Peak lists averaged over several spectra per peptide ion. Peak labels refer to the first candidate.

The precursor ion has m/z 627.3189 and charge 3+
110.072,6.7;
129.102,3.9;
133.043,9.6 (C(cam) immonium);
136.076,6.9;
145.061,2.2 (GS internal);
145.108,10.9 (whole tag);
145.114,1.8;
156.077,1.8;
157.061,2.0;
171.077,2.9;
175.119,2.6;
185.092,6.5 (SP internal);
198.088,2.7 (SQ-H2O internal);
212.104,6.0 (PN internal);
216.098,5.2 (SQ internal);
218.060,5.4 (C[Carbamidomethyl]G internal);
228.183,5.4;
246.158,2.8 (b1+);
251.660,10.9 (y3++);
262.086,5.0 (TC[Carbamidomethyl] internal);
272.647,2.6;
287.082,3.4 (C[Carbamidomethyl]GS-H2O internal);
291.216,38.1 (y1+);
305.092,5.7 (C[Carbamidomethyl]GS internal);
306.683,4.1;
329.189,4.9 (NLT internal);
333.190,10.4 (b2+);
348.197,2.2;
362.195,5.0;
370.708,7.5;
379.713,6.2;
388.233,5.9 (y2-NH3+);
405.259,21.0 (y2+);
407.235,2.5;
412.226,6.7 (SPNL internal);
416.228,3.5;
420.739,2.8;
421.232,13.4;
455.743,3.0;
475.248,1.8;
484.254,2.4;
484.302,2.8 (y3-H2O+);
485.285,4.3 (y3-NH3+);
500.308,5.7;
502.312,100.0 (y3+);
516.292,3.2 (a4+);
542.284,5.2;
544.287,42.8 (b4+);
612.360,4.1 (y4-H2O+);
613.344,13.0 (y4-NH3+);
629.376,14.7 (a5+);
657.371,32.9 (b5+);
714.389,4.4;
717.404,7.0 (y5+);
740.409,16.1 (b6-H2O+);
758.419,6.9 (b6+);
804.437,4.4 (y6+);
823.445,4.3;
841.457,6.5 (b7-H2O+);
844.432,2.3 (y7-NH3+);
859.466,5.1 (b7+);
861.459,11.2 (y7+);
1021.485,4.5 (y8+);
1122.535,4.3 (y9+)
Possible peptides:
  [iTRAQ4plex]-TSPNLTTC[Carbamidomethyl]GSSQPNK[iTRAQ4plex], 0.99
Theoretical neutral mass: 1878.9349 Da | Explained intensity: 80% | Backbone bonds with an ion: 12 of 14 | Protein's organism: Plasmodium falciparum

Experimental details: The sample under study is from Plasmodium falciparum. These are HCD spectra.